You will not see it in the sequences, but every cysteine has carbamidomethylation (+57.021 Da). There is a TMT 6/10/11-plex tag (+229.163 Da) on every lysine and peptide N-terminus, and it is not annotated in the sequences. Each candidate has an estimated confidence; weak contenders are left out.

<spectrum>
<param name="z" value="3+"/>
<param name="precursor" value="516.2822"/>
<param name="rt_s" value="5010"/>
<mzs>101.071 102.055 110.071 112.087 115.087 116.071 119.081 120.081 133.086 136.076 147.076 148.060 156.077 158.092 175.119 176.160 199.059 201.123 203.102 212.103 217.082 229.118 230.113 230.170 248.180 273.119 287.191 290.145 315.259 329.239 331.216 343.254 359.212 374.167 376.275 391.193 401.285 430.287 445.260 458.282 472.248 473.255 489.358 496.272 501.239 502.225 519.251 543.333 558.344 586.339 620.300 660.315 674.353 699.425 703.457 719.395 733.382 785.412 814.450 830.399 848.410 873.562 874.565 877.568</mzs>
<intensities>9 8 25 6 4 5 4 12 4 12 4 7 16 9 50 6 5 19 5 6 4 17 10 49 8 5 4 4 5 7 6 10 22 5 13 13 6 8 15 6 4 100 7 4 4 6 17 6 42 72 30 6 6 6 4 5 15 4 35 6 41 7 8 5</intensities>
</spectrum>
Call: ENIIDLTQTDR, probability 0.99
Formula: C62[13C]4H112N17[15N]O24
Bond coverage: 10 of 10
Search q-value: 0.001
Observed mass: 1545.825 Da
Assigned peaks: imm Q = 101.071, imm E = 102.055, imm R-NH3 = 112.087, y1-NH3 = 158.092, y1 = 175.119, ID-CO internal = 201.123, TQ-H2O internal = 212.103, TD internal = 217.082, ID internal = 229.118, TQ internal = 230.113, cleaved tag = 230.170, y2-NH3 = 273.119, y2 = 290.145, a1 = 331.216, b1 = 359.212, y3-NH3 = 374.167, y3 = 391.193, a2 = 445.260, y8-H2O++ = 472.248, b2 = 473.255, y4-H2O = 501.239, y4-NH3 = 502.225, y4 = 519.251, a3 = 558.344, b3 = 586.339, y5 = 620.300, b4 = 699.425, y6 = 733.382, b5 = 814.450, y7-H2O = 830.399, y7 = 848.410

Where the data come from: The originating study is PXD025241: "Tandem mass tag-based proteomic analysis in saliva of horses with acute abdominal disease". Sample from Equus caballus. Conditions of this sample: material: saliva; mixed conditions: acute abdominal disease and healthy horses with pooled internal standard. The protease used was trypsin. The instrument in this experiment was Q Exactive Plus.